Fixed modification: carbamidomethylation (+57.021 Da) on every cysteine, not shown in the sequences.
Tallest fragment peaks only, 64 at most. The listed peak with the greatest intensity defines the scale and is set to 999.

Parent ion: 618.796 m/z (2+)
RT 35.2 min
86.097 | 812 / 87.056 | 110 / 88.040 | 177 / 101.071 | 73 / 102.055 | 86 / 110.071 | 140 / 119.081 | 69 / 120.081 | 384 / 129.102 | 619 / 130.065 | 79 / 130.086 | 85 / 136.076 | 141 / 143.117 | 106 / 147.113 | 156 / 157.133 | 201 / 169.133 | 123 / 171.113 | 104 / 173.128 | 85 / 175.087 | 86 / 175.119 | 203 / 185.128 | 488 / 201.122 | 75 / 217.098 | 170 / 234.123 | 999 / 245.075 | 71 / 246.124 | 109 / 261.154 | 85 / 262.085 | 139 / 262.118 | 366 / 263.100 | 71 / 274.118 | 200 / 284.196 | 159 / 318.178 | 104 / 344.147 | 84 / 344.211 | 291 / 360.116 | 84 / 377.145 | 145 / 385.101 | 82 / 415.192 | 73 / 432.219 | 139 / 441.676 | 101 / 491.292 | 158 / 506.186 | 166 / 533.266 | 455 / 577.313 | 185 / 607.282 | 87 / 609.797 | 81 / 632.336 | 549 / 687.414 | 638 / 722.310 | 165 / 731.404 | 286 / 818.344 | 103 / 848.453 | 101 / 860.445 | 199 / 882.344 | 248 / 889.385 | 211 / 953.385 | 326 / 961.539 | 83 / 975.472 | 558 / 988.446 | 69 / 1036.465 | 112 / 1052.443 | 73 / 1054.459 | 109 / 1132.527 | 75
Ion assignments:
147.11 y1 +K
318.18 y3 +NG
432.22 y4 +N
533.27 y5 +T
632.34 y6 +V
731.40 y7 +V
860.45 y8 +E
975.47 y9 +D
262.12 b2 +NF
377.15 b3 +D
506.19 b4 +E
129.10 y1-H2O
130.09 y1-NH3
415.19 y4-NH3
360.12 b3-NH3
87.06 a1
234.12 a2
88.04 immonium D
102.06 immonium E
120.08 immonium F
Putative IDs: {"NFDEVVTNNGK": 0.99}
Modifications: none
Matched intensity: 44%
Protein: Protein disulfide-isomerase (A0A7M7G183)
Residues whose order the peaks leave open: N1-F2, N9-G10

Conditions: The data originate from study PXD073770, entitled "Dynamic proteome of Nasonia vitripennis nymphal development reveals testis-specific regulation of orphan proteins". The origin of the sample is Nasonia vitripennis. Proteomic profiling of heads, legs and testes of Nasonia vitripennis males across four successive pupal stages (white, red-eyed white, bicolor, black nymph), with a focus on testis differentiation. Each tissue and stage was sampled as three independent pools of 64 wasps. Protease: trypsin. MS used: Q Exactive HF.